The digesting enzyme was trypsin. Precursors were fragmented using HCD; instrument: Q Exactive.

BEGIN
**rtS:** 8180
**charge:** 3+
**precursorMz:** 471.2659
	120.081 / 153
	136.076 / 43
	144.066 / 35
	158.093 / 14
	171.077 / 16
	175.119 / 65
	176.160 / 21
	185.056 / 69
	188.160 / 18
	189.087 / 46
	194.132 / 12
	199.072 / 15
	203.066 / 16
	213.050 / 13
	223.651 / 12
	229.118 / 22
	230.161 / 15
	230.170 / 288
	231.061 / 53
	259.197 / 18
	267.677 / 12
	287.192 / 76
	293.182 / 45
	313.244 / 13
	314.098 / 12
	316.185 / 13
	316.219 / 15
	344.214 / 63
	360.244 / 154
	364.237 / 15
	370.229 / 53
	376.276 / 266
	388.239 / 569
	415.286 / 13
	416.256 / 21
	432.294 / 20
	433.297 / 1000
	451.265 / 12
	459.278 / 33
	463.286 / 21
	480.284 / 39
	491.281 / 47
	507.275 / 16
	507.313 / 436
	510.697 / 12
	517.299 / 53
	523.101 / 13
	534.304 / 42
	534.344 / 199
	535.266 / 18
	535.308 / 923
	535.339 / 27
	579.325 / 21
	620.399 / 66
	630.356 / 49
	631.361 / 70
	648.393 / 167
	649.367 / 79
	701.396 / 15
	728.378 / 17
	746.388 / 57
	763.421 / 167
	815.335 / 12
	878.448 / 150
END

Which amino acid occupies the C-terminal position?
Lysine (K)

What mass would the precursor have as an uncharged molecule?
From (m/z − 1.00728) × 3 we get 1410.776 Da.

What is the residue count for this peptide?
It contains 9 residues.

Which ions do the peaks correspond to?
120.081 F immonium, 203.066 int DD-CO, 229.118 int LD, 230.170 intact tag, 231.061 int DD, 259.197 a1, 267.677 y3 2+, 287.192 b1, 316.185 y4-H2O 2+, 360.244 a2, 370.229 b2-H2O, 376.276 y1, 388.239 b2, 415.286 y2-H2O, 433.297 y2, 507.313 a3, 517.299 b3-H2O, 534.344 y3, 535.308 b3, 620.399 a4, 631.361 y4-H2O, 648.393 b4, 649.367 y4, 746.388 y5-H2O, 763.421 b5, 878.448 b6

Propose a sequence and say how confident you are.
(tmt)-GTFLDDTGK(tmt)
Confidence: confident

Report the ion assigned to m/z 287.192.
The signal at m/z 287.192 corresponds to b1, namely the first residue (G), charge 1+.